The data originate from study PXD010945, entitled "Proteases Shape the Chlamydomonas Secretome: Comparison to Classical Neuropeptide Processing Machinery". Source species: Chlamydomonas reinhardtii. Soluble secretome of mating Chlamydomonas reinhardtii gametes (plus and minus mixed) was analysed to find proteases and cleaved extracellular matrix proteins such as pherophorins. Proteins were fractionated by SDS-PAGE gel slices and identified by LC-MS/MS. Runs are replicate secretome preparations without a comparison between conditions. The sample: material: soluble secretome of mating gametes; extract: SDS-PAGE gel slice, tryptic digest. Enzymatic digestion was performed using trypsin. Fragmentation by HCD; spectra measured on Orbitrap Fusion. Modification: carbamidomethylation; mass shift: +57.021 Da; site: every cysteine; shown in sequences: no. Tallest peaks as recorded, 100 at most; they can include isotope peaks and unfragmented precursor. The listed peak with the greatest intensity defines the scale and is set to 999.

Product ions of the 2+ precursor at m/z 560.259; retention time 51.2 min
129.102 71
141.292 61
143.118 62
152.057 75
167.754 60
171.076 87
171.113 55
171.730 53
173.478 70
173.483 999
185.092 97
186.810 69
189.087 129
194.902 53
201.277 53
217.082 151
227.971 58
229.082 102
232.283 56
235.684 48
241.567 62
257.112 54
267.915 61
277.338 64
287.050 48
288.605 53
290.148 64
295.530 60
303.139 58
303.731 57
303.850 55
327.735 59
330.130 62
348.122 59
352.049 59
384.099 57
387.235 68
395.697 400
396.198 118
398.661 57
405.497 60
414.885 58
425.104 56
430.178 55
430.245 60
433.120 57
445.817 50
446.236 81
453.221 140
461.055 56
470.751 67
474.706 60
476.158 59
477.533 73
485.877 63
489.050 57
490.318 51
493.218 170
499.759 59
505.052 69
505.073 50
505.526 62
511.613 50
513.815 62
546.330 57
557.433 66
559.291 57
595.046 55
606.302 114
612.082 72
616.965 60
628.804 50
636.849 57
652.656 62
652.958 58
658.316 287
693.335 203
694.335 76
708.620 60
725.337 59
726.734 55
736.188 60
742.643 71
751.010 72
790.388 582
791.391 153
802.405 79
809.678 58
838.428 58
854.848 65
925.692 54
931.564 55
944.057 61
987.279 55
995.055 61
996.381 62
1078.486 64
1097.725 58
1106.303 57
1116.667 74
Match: [Acetyl]-ADTPSLSCAR
Conf.: almost certain, 99%
Other possibilities: none in contention
PTMs: acetylation on the N-terminus
Theoretical neutral mass: 1118.5026 Da
Bond coverage: 5 of 9
From protein: tRNA-binding domain-containing protein (CHLRE_03g145967v5, A0A2K3DVD7)
Residues: 2-11
Precursor neutral mass: 1118.503 Da
Marked peaks: y4 (493.218) | y5 (606.302) | y6 (693.335) | y7 (790.388) | y7++ (395.697) | b2 (229.082) | b3 (330.130) | y7++ iso1 (396.198) | y6 iso1 (694.335) | y7 iso1 (791.391)